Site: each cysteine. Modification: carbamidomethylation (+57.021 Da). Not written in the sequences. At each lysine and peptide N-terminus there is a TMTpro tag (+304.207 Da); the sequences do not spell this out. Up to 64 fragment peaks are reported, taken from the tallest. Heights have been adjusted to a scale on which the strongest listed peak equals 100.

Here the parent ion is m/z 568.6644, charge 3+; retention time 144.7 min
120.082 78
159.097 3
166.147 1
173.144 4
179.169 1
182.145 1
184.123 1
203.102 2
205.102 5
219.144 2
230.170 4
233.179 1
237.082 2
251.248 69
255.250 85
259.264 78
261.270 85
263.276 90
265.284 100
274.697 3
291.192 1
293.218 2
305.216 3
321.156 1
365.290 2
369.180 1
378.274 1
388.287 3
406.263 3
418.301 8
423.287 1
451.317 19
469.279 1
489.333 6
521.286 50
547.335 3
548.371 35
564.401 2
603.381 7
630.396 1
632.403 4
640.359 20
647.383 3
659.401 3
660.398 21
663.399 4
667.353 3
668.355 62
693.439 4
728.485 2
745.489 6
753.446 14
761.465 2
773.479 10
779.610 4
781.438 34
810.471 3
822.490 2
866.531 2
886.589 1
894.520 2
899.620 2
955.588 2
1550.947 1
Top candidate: TDFLIFDPK 0.99
Chemical formula: C69[13C]14H128N12[15N]4O21
Calculated monoisotopic mass: 1702.9791 Da
Mass error: -4.5 ppm
Explained intensity: 34%
Cleavages seen: 8 of 8
Measured neutral mass: 1702.971 Da
Fragment assignments: 451.317 (y1 +K); 548.371 (y2 +P); 663.399 (y3 +D); 810.471 (y4 +F); 406.263 (b1 +T); 521.286 (b2 +D); 668.355 (b3 +F); 781.438 (b4 +L); 894.520 (b5 +I); 640.359 (a3); 753.446 (a4); 866.531 (a5); 120.082 (imm F); 305.216 (cleaved tag)

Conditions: Sample species: Cricetulus griseus. The sample: run type: fraction series; strain: CHO-K1 GS; material: cells; extract: tryptic peptides, high pH reversed-phase fraction; fraction: fraction 3. Protein digestion was performed with trypsin. Instrument used: timsTOF Pro.